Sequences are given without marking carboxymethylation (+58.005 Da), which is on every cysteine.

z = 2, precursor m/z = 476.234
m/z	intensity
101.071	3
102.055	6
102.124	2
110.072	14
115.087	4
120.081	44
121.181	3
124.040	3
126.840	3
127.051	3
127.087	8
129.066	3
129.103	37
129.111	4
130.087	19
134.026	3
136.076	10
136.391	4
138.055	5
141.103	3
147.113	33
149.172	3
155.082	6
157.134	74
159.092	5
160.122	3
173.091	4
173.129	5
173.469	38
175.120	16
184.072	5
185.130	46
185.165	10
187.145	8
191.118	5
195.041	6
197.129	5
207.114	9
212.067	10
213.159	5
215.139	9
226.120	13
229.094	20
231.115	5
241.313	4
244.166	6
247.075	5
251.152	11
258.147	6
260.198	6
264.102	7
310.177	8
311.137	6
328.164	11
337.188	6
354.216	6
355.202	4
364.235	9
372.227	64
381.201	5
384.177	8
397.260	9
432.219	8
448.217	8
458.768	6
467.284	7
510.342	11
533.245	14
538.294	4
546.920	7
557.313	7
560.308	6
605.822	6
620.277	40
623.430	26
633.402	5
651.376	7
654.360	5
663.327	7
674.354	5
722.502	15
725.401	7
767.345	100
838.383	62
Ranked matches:
  IAFSCPQK 99%
PTMs: only the fixed ones | Formula: C42H66N10O13S | Share of listed intensity explained: 54% | Bonds covered: 6 of 7 | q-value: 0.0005 | Precursor neutral mass: 950.453 Da | Residues whose order the peaks leave open: P6-Q7
Ions assigned:
y1	147.113
y3	372.227
y4	533.245
y5	620.277
y6	767.345
y6(2+)	384.177
y7	838.383
b2	185.130
y1-H2O	129.103
y1-NH3	130.087
y2-NH3	258.147
y3-H2O	354.216
y3-NH3	355.202
a2	157.134
int. PQ	226.120
imm. Q	101.071
imm. F	120.081

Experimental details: Organism(s): Sus scrofa. Recorded for this sample: material: vocal fold; treatment: native (not decellularized). Digestion was done with trypsin. Instrument for these spectra: Orbitrap Fusion.